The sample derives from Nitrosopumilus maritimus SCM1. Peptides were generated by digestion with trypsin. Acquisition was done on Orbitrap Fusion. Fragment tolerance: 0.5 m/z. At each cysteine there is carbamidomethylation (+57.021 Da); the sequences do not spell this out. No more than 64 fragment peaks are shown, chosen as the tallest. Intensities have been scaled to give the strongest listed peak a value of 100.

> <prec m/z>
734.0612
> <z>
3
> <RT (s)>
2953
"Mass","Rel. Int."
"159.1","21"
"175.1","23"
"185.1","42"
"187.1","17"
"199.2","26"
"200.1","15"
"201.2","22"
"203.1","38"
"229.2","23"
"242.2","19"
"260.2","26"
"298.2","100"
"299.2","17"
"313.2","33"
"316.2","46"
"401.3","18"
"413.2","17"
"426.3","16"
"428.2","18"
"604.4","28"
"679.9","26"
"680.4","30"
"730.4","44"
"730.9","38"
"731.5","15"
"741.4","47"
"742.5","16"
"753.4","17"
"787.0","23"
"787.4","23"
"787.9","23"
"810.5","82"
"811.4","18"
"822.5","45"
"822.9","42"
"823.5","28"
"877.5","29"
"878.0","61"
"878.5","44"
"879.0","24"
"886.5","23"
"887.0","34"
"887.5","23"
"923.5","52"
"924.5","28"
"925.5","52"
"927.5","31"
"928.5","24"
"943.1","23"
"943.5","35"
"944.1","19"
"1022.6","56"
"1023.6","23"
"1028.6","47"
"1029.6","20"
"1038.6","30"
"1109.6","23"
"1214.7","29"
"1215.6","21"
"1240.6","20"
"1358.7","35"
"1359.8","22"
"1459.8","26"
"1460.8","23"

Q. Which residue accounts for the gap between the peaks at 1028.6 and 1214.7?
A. A residue mass of 186.1, that of tryptophan (W), matches the observed gap of 186.1.

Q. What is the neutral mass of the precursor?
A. 2199.162 Da, calculated as (m/z − 1.00728) × 3.

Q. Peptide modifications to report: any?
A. No.

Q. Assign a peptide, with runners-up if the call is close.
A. TTLIQALTGSWTSVHSQELK
ID confidence: 99%

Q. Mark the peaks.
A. imm W (159.1); a2 (175.1); b2-H2O (185.1); b2 (203.1); y2-H2O (242.2); y2 (260.2); b3-H2O (298.2); b3 (316.2); a4 (401.3); y5 (604.4); y12++ (679.9); y13++ or b14++ (730.4); y6 or b7 (741.4); y14++ (787.0); y15++ (822.5); y16-H2O++ (877.5); y16++ (886.5); y8 (927.5); y8 M+1 (928.5); y17++ (943.1); y9 (1028.6); y9 M+1 (1029.6); y10 (1214.7); y10 M+1 (1215.6); y12 (1358.7); y12 M+1 (1359.8); y13 or b14 (1459.8)

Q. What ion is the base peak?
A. m/z 298.2 is assigned as b3-H2O, that is, the first 3 residues (TTL), charge 1+ after loss of water.